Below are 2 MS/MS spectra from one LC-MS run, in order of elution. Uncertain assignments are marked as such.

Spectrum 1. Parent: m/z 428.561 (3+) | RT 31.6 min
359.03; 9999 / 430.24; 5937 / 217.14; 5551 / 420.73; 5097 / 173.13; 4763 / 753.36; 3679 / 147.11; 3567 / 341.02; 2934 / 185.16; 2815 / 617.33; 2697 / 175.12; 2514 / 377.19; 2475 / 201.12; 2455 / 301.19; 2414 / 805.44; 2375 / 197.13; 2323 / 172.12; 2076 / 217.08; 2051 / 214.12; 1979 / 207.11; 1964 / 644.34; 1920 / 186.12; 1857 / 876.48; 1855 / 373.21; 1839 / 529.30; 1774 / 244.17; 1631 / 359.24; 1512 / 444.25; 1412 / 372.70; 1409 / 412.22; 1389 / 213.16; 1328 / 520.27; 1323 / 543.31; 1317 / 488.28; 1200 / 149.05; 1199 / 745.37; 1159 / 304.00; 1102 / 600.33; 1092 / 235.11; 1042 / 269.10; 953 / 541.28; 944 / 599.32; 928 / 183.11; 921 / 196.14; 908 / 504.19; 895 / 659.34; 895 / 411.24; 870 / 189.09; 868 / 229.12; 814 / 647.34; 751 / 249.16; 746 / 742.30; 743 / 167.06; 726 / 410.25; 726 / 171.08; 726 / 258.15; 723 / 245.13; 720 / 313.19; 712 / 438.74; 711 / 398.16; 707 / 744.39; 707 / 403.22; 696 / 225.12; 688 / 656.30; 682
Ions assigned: 147.11 y1 +K, 805.44 y7, 403.22 y7^2, 876.48 y8 +A, 438.74 y8^2, 520.27 y9^2 +Y, 245.13 b2 +MI, 430.24 y8-NH3^2, 217.14 a2
Leading candidate: MIYASSK(cam)DAIK
Chance of being right: 0.35

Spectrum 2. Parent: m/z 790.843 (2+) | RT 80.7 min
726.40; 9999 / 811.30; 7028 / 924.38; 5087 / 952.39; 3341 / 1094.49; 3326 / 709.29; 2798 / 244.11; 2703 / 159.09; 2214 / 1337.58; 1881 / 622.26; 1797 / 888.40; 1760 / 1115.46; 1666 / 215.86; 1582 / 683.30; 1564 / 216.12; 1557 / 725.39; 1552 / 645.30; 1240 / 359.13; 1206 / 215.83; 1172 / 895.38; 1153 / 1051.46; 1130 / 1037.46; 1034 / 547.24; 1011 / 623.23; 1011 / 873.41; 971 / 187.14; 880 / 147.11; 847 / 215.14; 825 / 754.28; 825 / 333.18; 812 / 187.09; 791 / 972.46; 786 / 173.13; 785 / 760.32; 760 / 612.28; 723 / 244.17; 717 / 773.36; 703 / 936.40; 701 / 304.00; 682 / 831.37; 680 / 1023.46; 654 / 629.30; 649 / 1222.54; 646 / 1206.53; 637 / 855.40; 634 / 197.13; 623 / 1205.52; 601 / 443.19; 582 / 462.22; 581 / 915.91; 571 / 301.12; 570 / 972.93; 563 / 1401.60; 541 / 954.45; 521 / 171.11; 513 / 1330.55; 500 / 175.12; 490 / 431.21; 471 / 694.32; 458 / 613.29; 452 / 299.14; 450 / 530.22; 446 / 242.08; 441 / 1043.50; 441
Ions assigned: nothing assigned
Leading candidate: no confident match

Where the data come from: Species: Bos taurus. Holstein bull calves were fed a high or moderate plane of nutrition for the first 12 weeks of life. Testes parenchyma proteomes were compared to see how early life nutrition affects testicular development. Experimental condition: material: testes parenchyma. Enzymatic digestion was performed using trypsin. Fragmentation: HCD; instrument: Q Exactive.